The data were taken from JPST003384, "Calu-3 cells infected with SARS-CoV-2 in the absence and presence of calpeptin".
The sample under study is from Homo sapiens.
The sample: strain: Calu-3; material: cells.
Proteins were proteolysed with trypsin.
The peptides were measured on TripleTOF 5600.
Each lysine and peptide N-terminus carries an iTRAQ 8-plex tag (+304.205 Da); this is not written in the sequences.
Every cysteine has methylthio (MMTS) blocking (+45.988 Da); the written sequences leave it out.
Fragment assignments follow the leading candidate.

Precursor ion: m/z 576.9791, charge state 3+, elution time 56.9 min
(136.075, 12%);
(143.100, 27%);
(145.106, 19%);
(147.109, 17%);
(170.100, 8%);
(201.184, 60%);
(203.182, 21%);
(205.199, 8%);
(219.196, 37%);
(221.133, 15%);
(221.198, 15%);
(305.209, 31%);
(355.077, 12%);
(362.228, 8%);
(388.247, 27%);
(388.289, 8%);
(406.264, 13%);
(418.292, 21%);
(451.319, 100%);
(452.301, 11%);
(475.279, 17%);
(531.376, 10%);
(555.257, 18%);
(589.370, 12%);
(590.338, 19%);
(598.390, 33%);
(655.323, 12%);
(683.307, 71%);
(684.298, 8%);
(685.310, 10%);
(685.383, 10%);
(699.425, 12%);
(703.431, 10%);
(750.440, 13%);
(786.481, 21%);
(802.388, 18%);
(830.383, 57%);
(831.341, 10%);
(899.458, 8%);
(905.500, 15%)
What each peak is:
406.264  b1
451.319  y1
555.257  b2
598.390  y2
655.323  a3
683.307  b3
699.425  y3
786.481  y4
802.388  a4
830.383  b4
Best candidate: TCQFLSTFK
Confidence: almost certain
Modifications: only the fixed ones | Formula: C64[13C]14H125N17[15N]2O20S2 | Mass error: -2.6 ppm | Share of listed intensity explained: 41% | Bond coverage: 8 of 8 | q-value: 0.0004 | Source protein: Serpin B9 (SERPINB9, P50453) | Taxon: Homo sapiens | Residues the ladder does not order: none